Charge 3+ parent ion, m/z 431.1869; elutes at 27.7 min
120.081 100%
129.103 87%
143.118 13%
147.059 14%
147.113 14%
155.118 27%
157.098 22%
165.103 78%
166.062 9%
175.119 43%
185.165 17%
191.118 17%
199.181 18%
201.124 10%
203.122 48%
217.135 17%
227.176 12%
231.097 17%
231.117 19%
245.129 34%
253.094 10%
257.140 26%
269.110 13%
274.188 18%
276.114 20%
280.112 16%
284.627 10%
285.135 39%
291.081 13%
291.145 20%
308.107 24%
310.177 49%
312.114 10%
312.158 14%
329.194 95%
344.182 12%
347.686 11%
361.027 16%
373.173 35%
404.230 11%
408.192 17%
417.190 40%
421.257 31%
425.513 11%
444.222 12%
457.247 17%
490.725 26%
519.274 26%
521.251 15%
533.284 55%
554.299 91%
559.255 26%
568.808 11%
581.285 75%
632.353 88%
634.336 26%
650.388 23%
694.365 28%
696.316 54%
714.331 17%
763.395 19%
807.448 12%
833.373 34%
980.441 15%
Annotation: y_1 +R = 175.119, y_2 +V = 274.188, y_3 +F = 421.257, y_4 +C(cam) = 581.285, y_4(2+) = 291.145, y_5 +D = 696.316, y_6 +H = 833.373, y_6(2+) = 417.190, y_7 +F = 980.441, y_7(2+) = 490.725, y_8(2+) +H = 559.255, y_8(3+) = 373.173, b_2 +(carb)-MH = 312.114, y_3-NH3 = 404.230, a_1 = 147.059, prec-NH3(3+) = 425.513, imm. F = 120.081
First choice: (carb)-MHFHDC(cam)FVR (85%)
Theoretical neutral mass: 1290.5386 Da; Precursor mass error: +0.2 ppm; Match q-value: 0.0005; Neutral mass: 1290.539 Da; Residues whose order the peaks leave open: none

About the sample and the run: Organism: Arabidopsis thaliana. Conditions of this sample: material: whole seedlings; time: 11 days old. Digest: trypsin. MS/MS on Orbitrap Fusion Lumos, fragmentation by HCD.